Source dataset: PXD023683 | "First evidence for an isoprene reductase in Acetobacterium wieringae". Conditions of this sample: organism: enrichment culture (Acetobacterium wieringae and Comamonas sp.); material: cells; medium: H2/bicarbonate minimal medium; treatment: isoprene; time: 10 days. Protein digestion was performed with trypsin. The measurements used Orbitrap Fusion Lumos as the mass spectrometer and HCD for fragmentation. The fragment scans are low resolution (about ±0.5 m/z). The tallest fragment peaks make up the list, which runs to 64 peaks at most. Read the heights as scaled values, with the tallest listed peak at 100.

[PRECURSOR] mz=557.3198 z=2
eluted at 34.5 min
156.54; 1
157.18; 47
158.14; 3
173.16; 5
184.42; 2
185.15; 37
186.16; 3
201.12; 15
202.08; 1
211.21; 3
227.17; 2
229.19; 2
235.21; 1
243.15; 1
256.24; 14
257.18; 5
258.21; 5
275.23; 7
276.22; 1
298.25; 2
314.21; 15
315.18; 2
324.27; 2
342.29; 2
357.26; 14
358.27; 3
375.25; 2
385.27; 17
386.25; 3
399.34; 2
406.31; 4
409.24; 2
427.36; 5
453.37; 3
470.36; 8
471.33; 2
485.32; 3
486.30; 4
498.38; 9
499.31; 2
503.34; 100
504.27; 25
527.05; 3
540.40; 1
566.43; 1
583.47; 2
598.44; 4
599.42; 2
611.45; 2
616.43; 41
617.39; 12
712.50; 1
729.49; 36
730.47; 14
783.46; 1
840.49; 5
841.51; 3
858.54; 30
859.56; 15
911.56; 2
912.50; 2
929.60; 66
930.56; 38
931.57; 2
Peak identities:
- 275.23: y(2) +QK
- 406.31: y(3) +M
- 503.34: y(4) +P
- 616.43: y(5) +L
- 729.49: y(6) +I
- 858.54: y(7) +E
- 929.60: y(8) +A
- 185.15: b(2) +AL
- 256.24: b(3) +A
- 385.27: b(4) +E
- 498.38: b(5) +I
- 611.45: b(6) +L
- 258.21: y(2)-NH3
- 485.32: y(4)-H2O
- 486.30: y(4)-NH3
- 598.44: y(5)-H2O
- 840.49: y(7)-H2O
- 157.18: a(2)
- 357.26: a(4)
- 470.36: a(5)
- 386.25: b(4) 13C
- 499.31: b(5) 13C
- 504.27: y(4) 13C
- 617.39: y(5) 13C
- 730.47: y(6) 13C
- 859.56: y(7) 13C
- 930.56: y(8) 13C
Best match: ALAEILPMQK
Certainty: very high
Modified residues: none | Chemical formula: C50H88N12O14S | Calculated mass: 1112.6264 Da | Explained intensity: 84%